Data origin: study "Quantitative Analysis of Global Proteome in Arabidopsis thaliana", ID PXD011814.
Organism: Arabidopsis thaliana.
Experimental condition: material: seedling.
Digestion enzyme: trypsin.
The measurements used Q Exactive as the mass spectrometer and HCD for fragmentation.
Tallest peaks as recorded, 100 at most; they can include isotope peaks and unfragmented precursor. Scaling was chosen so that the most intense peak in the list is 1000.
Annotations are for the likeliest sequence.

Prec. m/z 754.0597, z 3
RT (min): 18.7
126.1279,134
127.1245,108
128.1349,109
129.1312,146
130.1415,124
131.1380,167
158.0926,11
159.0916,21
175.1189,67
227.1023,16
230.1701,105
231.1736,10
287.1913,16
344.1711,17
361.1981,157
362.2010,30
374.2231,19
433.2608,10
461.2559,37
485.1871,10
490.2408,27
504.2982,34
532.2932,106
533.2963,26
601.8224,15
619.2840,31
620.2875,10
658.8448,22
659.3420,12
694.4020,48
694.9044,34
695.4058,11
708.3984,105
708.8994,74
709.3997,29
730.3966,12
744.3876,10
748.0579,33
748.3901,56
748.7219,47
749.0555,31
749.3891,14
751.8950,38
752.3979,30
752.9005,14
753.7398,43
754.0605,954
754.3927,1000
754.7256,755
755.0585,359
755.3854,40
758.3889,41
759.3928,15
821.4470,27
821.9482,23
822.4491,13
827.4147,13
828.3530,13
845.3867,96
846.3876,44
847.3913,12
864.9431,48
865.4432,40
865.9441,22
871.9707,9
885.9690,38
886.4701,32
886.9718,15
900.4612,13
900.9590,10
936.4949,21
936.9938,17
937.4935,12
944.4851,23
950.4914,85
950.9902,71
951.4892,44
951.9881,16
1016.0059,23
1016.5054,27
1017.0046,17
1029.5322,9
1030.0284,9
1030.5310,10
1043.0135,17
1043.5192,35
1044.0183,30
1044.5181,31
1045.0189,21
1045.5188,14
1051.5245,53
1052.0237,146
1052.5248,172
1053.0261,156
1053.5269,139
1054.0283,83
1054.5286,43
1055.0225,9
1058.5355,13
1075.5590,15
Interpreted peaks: [(175.1189, "y1 +R"), (361.1981, "y2 +W"), (490.2408, "y3 +E"), (619.2840, "y4 +E"), (845.3867, "y6 +PE"), (601.8224, "y7(2+) +K[+229.1629]"), (658.8448, "y8(2+) +N"), (751.8950, "y10(2+) +SV"), (864.9431, "y12(2+) +PE"), (900.4612, "y13(2+) +A"), (287.1913, "b1 +[+229.1629]-G"), (374.2231, "b2 +S"), (461.2559, "b3 +S"), (532.2932, "b4 +A"), (758.3889, "b6 +PE"), (944.4851, "b8 +SV"), (1058.5355, "b9 +N"), (708.3984, "b10(2+) +K[+229.1629]"), (821.4470, "b12(2+) +PE"), (885.9690, "b13(2+) +E"), (950.4914, "b14(2+) +E"), (158.0926, "y1-NH3"), (344.1711, "y2-NH3"), (828.3530, "y6-NH3"), (827.4147, "b7-H2O"), (433.2608, "a3"), (504.2982, "a4"), (730.3966, "a6"), (1030.5310, "a9"), (748.0579, "p-H2O(3+)"), (748.3901, "p-NH3(3+)"), (754.0605, "p(3+)"), (227.1023, "internal-PE"), (485.1871, "internal-PEEE"), (159.0916, "imm. W"), (230.1701, "whole tag"), (126.1279, "reporter"), (127.1245, "reporter"), (128.1349, "reporter"), (129.1312, "reporter"), (130.1415, "reporter"), (131.1380, "reporter"), (231.1736, "whole tag isotope"), (362.2010, "y2 isotope"), (533.2963, "b4 isotope"), (620.2875, "y4 isotope"), (659.3420, "y8(2+) isotope"), (708.8994, "b10(2+) isotope"), (709.3997, "b10(2+) 2nd isotope"), (748.7219, "p-NH3(3+) isotope"), (749.0555, "p-NH3(3+) 2nd isotope"), (749.3891, "p-NH3(3+) 3rd isotope"), (752.3979, "y10(2+) isotope"), (752.9005, "y10(2+) 2nd isotope"), (754.3927, "p(3+) isotope"), (754.7256, "p(3+) 2nd isotope"), (755.0585, "p(3+) 3rd isotope"), (759.3928, "b6 isotope"), (821.9482, "b12(2+) isotope"), (822.4491, "b12(2+) 2nd isotope"), (846.3876, "y6 isotope"), (847.3913, "y6 2nd isotope"), (865.4432, "y12(2+) isotope"), (865.9441, "y12(2+) 2nd isotope"), (886.4701, "b13(2+) isotope"), (886.9718, "b13(2+) 2nd isotope"), (900.9590, "y13(2+) isotope"), (950.9902, "b14(2+) isotope"), (951.4892, "b14(2+) 2nd isotope"), (951.9881, "b14(2+) 3rd isotope")]
Best hit: [+229.1629]-GSSAPESVNK[+229.1629]PEEEWR [99%]
Calculated monoisotopic mass: 2259.1537 Da | Precursor mass error: +1.6 ppm | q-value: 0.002 | Precursor neutral mass: 2259.157 Da